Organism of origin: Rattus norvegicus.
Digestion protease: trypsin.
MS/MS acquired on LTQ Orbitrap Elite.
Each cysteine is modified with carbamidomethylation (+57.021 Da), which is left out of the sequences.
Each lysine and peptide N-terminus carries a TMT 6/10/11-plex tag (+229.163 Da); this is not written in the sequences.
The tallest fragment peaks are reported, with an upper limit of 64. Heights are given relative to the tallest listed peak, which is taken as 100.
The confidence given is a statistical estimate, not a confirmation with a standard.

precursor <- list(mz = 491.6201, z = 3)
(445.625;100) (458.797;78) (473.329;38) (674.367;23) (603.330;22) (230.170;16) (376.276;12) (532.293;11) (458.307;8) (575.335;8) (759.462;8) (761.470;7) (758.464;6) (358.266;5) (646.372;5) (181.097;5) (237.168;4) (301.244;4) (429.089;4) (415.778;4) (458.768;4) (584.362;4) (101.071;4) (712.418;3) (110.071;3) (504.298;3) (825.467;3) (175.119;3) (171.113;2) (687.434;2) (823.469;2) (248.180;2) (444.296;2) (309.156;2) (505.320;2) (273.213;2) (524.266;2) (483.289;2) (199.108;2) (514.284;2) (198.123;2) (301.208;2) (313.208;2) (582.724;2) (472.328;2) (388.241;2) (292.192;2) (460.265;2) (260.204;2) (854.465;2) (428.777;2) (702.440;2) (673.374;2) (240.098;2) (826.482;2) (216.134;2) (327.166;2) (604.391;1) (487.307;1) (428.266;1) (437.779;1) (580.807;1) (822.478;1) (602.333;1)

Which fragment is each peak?
ion	m/z
y1 +K	376.276
y2 +P	473.329
y2²⁺	237.168
y4 +TQ	702.440
b1 +A	301.208
b2 +S	388.241
b4 +GS	532.293
b5 +A	603.330
b6 +A	674.367
y1-H2O	358.266
y3-NH3	584.362
b4-H2O	514.284
b8-H2O	854.465
a1	273.213
a4	504.298
a5	575.335
a6	646.372
internal PTQ-H2O	309.156
internal PTQ	327.166
immonium Q	101.071
intact tag	230.170

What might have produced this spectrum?
ASGSAAPTQPK - 99%